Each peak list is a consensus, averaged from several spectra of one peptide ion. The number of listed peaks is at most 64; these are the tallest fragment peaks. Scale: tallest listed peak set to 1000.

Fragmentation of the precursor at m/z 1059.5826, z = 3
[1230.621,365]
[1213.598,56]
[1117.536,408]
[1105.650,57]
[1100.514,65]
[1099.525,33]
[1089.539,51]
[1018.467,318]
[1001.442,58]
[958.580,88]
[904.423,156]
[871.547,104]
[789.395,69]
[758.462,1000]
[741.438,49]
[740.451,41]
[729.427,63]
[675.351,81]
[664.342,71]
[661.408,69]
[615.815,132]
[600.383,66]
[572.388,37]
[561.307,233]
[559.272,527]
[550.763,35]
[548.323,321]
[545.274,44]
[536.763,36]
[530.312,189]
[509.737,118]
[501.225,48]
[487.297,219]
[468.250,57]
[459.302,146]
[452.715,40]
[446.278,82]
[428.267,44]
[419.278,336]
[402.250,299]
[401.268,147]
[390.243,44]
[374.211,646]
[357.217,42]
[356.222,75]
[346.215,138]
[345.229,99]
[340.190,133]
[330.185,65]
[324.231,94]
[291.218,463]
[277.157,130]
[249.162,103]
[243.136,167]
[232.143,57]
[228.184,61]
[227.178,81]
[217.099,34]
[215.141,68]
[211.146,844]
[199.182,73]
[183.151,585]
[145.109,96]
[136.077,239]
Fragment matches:
- 291.218: y1
- 419.278: y2
- 548.323: y3
- 661.408: y4
- 758.462: y5
- 871.547: y6
- 958.580: y7
- 1105.650: y8
- 232.143: b1
- 345.229: b2
- 446.278: b3
- 561.307: b4
- 675.351: b5
- 789.395: b6
- 904.423: b7
- 1018.467: b8
- 1117.536: b9
- 1230.621: b10
- 401.268: y2-H2O
- 402.250: y2-NH3
- 530.312: y3-H2O
- 740.451: y5-H2O
- 741.438: y5-NH3
- 428.267: b3-H2O
- 1001.442: b8-NH3
- 1099.525: b9-H2O
- 1100.514: b9-NH3
- 1213.598: b10-NH3
- 1089.539: a9
- 183.151: LP-CO internal
- 199.182: LL-CO internal
- 211.146: LP internal
- 215.141: IT internal
- 227.178: LL internal
- 243.136: LE internal
- 249.162: LY-CO internal
- 277.157: LY internal
- 324.231: LPL internal
- 340.190: PIE internal
- 356.222: LLE internal
- 374.211: PLY internal
- 390.243: LYL internal
- 468.250: PIEQ internal
- 487.297: LPLY internal
- 600.383: PLYLL internal
- 729.427: PLYLLE internal
- 136.077: immonium Y
- 145.109: whole tag
Proposed sequence: [+144.1021]-SITDNNDNVLPLYLLELFSIPIEQK[+144.1021]
Confidence: confident
Close rivals: none close
Modified residues: an iTRAQ 4-plex tag on the N-terminus and an iTRAQ 4-plex tag on K25 | Chemical formula: C140[13C]6H234N32[15N]2O44 | Matched intensity: 85%

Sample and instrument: Sample organism: Plasmodium falciparum. The spectra were recorded with HCD fragmentation.